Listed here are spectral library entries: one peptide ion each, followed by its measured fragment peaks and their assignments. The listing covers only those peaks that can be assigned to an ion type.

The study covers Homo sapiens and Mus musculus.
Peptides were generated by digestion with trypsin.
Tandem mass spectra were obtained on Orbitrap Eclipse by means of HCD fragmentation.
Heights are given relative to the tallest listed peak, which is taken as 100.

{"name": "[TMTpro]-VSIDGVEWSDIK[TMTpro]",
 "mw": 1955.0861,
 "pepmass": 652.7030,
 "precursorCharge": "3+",
 "mz": [157.097, 159.092, 201.124, 229.118, 272.124, 288.135, 298.119, 305.215, 316.130, 316.151, 371.136, 376.288, 389.146, 404.284, 451.321, 473.305, 491.316, 564.405, 576.405, 586.389, 604.400, 679.432, 719.427, 748.453, 766.464, 776.448, 847.521, 875.516, 952.543, 976.564, 986.547, 1004.559, 1081.585],
 "intensity": [2, 89, 4, 4, 2, 5, 10, 13, 2, 4, 3, 11, 3, 35, 87, 7, 32, 39, 6, 6, 18, 26, 37, 5, 31, 100, 17, 35, 7, 6, 2, 56, 2],
 "ion": ["int(GV)", "immonium W", "int(SI)", "int(ID)", "int(DGV)", "int(EW-CO)", "int(EW-H2O)", "tag ion", "int(EW)", "int(SID)", "int(WSD-H2O)", "a1", "int(WSD)", "b1", "y1", "b2-H2O", "b2", "y2", "a3", "b3-H2O", "b3", "y3", "b4", "y4-H2O", "y4", "b5", "a6", "b6", "y5", "a7", "b7-H2O", "b7", "y6"]}
Probability correct: 99%

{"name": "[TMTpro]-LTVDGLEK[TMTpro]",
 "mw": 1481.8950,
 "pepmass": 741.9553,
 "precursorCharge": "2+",
 "mz": [286.140, 305.215, 373.172, 390.304, 418.299, 451.320, 491.352, 501.336, 519.347, 562.352, 580.363, 590.420, 600.405, 618.415, 693.447, 715.430, 732.453, 733.442, 750.468, 790.463, 865.494, 875.552, 903.547, 964.563, 1004.592, 1032.589, 1047.600, 1065.610],
 "intensity": [4, 76, 4, 54, 100, 72, 7, 11, 64, 8, 37, 13, 9, 22, 11, 4, 4, 81, 83, 39, 35, 20, 24, 14, 6, 26, 4, 27],
 "ion": ["int(DGL)", "tag ion", "int(TVDG)", "a1", "b1", "y1", "a2", "b2-H2O", "b2", "y2-H2O", "y2", "a3", "b3-H2O", "b3", "y3", "b4-H2O", "y4-H2O", "b4", "y4", "b5", "y5", "a6", "b6", "y6", "a7", "b7", "y7-H2O", "y7"]}
Probability correct: 99%

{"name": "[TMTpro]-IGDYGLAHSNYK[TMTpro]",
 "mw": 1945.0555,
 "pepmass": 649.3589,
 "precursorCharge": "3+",
 "mz": [136.076, 181.108, 209.103, 225.098, 305.215, 390.304, 418.299, 451.320, 467.758, 475.321, 476.763, 566.310, 590.347, 614.384, 666.847, 711.398, 728.427, 753.410, 810.432, 815.458, 895.519, 923.515, 952.517, 994.551],
 "intensity": [22, 7, 13, 13, 46, 10, 32, 93, 7, 7, 10, 6, 61, 23, 5, 6, 20, 15, 100, 48, 27, 51, 9, 53],
 "ion": ["immonium Y", "int(AH-CO)", "int(AH)", "int(HS)", "tag ion", "a1", "b1", "y1", "y5-H2O++", "b2", "y5++", "b8++", "b3", "y2", "b10++", "y3-NH3", "y3", "b4", "b5", "y4", "a6", "b6", "y5", "b7"]}
Probability correct: 99%

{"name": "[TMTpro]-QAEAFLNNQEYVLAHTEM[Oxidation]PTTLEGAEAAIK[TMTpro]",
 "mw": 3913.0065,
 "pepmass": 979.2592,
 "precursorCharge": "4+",
 "mz": [120.080, 136.075, 173.092, 187.144, 201.087, 215.139, 243.108, 258.108, 272.124, 282.145, 300.155, 305.214, 372.152, 433.273, 451.320, 504.310, 515.192, 564.404, 605.359, 633.353, 635.441, 704.390, 706.478, 823.463, 833.449, 835.521, 851.458, 936.548, 964.542, 1017.023, 1067.549, 1078.585, 1123.062, 1132.069, 1192.627, 1205.587, 1320.691, 1449.732, 1612.792, 1711.866],
 "intensity": [29, 12, 5, 8, 16, 7, 6, 12, 7, 10, 7, 13, 6, 32, 100, 18, 7, 61, 7, 48, 41, 85, 23, 13, 5, 12, 91, 5, 44, 7, 6, 24, 8, 10, 12, 14, 6, 10, 8, 7],
 "ion": ["immonium F", "immonium Y", "int(AE-CO)", "int(TL-CO)", "int(AE)", "int(TL)", "int(NQ)", "int(QE)", "int(AEA)", "int(PTT-H2O)", "int(PTT)", "tag ion", "int(NQE)", "b1", "y1", "b2", "int(HTEM[Oxidation])", "y2", "a3", "b3", "y3", "b4", "y4", "a5", "b5-H2O", "y5", "b5", "a6", "b6", "b15++", "b16++", "b7", "b17-H2O++", "b17++", "b8", "b18++", "b9", "b10", "b11", "b12"]}
Probability correct: 99%

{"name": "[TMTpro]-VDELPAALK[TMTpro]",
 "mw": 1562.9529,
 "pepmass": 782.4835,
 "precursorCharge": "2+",
 "mz": [169.097, 240.134, 305.214, 353.217, 376.288, 404.283, 451.320, 519.309, 564.404, 620.357, 635.442, 648.352, 706.478, 733.447, 761.436, 803.530, 858.490, 916.612, 929.527, 930.530, 1000.561],
 "intensity": [10, 12, 56, 5, 22, 31, 100, 52, 29, 16, 22, 90, 6, 20, 43, 53, 5, 7, 10, 11, 16],
 "ion": ["int(PA)", "int(PAA)", "tag ion", "int(LPAA)", "a1", "b1", "y1", "b2", "y2", "a3", "y3", "b3", "y4", "a4", "b4", "y5", "b5", "y6", "b6", "b6 13C", "b7"]}
Probability correct: 99%